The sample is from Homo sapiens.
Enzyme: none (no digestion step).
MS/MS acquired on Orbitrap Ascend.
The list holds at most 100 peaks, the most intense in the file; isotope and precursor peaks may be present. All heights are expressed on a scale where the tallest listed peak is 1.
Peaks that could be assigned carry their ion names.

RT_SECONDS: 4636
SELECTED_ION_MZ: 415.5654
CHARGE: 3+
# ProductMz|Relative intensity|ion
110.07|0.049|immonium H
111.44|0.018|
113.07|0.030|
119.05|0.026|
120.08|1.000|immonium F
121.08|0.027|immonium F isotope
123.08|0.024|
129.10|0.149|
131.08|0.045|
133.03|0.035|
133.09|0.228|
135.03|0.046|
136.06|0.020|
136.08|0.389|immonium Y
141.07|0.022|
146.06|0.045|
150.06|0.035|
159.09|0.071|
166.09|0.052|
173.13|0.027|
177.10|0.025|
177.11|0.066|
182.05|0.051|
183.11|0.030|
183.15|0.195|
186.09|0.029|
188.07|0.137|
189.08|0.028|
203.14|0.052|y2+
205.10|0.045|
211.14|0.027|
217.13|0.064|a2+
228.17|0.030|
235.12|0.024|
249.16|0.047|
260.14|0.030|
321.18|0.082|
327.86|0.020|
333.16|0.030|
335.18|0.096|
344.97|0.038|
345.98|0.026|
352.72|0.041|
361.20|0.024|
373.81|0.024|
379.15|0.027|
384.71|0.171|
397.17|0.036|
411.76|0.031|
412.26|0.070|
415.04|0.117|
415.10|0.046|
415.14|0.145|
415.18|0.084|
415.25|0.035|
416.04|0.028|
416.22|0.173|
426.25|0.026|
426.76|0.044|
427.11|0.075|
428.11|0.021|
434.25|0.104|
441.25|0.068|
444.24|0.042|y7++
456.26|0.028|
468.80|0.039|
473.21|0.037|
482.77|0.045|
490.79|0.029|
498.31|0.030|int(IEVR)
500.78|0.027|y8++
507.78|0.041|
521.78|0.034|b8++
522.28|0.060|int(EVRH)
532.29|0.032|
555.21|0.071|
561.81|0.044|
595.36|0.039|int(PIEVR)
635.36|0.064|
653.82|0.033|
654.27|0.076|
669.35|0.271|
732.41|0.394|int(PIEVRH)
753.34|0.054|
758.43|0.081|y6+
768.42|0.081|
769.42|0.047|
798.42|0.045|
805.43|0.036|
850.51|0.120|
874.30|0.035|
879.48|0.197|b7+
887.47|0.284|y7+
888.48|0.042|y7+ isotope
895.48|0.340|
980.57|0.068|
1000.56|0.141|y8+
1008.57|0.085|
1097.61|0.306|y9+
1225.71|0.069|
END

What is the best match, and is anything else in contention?
FPIEVRHYLA [0.99]